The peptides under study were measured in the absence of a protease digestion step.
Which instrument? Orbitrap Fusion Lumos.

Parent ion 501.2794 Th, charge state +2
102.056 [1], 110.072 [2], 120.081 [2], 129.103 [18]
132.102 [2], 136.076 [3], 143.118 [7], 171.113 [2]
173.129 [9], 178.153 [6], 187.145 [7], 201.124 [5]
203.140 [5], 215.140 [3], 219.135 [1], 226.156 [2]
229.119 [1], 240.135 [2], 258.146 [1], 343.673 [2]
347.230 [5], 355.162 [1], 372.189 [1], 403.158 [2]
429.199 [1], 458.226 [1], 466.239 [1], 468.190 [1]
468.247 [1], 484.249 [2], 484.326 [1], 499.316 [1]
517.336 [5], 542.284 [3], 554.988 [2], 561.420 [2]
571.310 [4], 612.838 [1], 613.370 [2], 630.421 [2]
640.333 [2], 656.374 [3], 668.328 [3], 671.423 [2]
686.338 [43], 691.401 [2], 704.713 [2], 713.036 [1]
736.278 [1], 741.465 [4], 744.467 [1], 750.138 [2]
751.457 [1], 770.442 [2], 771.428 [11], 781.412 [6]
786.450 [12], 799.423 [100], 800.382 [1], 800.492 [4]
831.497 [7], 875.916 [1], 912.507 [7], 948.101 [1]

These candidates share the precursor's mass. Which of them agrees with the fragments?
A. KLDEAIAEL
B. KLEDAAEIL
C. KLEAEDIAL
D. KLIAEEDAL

C: KLEAEDIAL.

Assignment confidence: very likely
Peak assignments: 102.056 = immonium E, 132.102 = y1, 201.124 = DI-CO internal, 203.140 = y2, 229.119 = DI internal, 343.673 = b6++, 429.199 = AEDI internal, 542.284 = y5-H2O, 571.310 = b5, 668.328 = b6-H2O, 686.338 = b6, 771.428 = a7, 781.412 = b7-H2O, 799.423 = b7